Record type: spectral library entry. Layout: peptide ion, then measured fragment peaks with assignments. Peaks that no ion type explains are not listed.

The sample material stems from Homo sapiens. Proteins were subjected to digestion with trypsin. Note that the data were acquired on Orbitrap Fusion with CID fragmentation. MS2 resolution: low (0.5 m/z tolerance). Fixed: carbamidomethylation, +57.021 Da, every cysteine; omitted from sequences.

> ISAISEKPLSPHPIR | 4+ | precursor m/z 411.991
201.2: 6 <b2>
254.1: 2 <b3-H2O>
272.2: 3 <b3>
310.2: 9 <y5++>
385.3: 24 <y3 or b4>
421.1: 20 <y11+++ or b12+++>
458.9: 50 <y8++>
482.4: 19 <y13+++>
511.6: 100 <y14+++>
522.6: 12 <y9++>
587.4: 5 <y10++>
619.4: 11 <y5>
631.0: 61 <y11++ or b12++>
687.7: 23 <y12++>
706.5: 9 <y6>
707.4: 4 <y6 isotope>
819.5: 3 <y7>
826.4: 4 <b8>
916.6: 35 <y8>
917.5: 22 <y8 isotope>
Confidence: secure, 99%

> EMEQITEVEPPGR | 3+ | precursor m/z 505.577
329.3: 12 <y3>
426.3: 100 <y4>
442.7: 6 <y8++>
518.2: 8 <b4>
555.4: 27 <y5>
613.3: 16 <b5-H2O>
631.3: 12 <b5>
654.3: 20 <y6>
714.4: 14 <b6-H2O>
783.4: 21 <y7>
784.5: 8 <y7 isotope>
861.5: 14 <b7>
862.4: 7 <b7 isotope>
Confidence: secure, 99%